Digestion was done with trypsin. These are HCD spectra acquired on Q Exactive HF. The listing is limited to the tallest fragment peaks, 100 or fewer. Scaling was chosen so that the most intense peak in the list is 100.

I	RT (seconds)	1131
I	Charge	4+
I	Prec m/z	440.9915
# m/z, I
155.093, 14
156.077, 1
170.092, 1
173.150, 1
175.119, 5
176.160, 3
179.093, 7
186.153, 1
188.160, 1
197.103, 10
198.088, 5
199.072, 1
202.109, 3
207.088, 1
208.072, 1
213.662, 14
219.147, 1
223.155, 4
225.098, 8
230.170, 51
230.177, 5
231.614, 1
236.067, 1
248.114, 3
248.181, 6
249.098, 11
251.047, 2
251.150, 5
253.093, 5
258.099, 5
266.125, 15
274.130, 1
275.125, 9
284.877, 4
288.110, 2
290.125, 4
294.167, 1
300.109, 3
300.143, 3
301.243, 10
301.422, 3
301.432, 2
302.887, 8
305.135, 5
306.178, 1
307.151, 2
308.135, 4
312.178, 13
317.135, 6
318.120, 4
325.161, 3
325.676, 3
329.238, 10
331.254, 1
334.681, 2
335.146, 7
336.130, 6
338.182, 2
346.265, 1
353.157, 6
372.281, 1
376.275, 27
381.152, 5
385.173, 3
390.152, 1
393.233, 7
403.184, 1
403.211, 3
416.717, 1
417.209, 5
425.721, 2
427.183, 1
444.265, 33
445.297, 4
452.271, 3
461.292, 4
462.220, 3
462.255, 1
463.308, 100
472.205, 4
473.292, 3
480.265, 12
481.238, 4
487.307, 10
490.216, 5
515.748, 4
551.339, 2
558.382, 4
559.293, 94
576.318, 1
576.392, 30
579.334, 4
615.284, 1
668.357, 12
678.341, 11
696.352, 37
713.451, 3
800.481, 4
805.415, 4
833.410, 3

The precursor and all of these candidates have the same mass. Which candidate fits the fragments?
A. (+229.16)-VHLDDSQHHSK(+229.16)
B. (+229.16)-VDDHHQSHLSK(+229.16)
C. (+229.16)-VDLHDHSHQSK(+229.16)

B; (+229.16)-VDDHHQSHLSK(+229.16).

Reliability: confident
Peak identities:
int. SH-CO 197.103
int. SH-H2O 207.088
y2-H2O++ 223.155
int. SH 225.098
tag ion 230.170
int. HL 251.150
int. DH 253.093
int. HQ 266.125
int. HH 275.125
a1 301.243
y8++++ 301.422
b1 329.238
int. HQS-H2O 335.146
int. SHL 338.182
int. HQS 353.157
y1 376.275
int. DHH 390.152
int. HHQ 403.184
b5++ 417.209
b2 444.265
y2-H2O 445.297
y2 463.308
b6++ 481.238
int. HHQS 490.216
b7-H2O++ 515.748
y3-H2O 558.382
b3 559.293
y3 576.392
a4 668.357
b4-H2O 678.341
b4 696.352
y4 713.451
y5 800.481
a5 805.415
b5 833.410